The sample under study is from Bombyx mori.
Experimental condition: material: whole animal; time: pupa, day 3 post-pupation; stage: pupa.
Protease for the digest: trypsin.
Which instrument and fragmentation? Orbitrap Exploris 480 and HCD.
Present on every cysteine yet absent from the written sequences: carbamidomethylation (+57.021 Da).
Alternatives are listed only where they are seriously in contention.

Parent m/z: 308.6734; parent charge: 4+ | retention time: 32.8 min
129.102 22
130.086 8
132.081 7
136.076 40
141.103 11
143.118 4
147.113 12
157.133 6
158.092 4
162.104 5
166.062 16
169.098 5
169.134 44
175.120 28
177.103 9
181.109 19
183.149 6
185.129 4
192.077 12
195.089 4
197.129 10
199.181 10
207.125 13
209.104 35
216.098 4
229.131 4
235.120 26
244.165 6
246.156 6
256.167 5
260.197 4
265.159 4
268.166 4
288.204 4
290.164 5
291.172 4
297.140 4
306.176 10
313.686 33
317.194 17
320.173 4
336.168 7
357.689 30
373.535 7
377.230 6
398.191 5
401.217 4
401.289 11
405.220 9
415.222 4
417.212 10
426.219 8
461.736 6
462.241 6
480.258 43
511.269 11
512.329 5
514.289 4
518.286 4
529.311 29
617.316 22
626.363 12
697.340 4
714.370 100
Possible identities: {"LPVAHPHYAAR": "99%"}
Modified residues: none
Calculated mass: 1230.6622 Da
Cleavages seen: 10 of 10
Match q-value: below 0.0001
Protein: Cuticle protein (A0A8R2M369)
Location: 97-107
Observed mass: 1230.664 Da
Order not shown by the fragments: none
Explained peaks:
| m/z | ion |
|---|---|
| 136.08 | imm. Y |
| 158.09 | y1-NH3 |
| 169.13 | internal PV-CO |
| 175.12 | y1 |
| 181.11 | internal AH-CO |
| 183.15 | a2 |
| 197.13 | internal PV |
| 207.13 | internal HP-CO |
| 209.10 | internal AH |
| 229.13 | y2-NH3 |
| 235.12 | internal HP |
| 246.16 | y2 |
| 268.17 | internal PVA |
| 317.19 | y3 |
| 357.69 | y6++ |
| 373.54 | y10+++ |
| 426.22 | y7++ |
| 461.74 | y8++ |
| 462.24 | y8++ 13C |
| 480.26 | y4 |
| 511.27 | y9++ |
| 617.32 | y5 |
| 697.34 | y6-NH3 |
| 714.37 | y6 |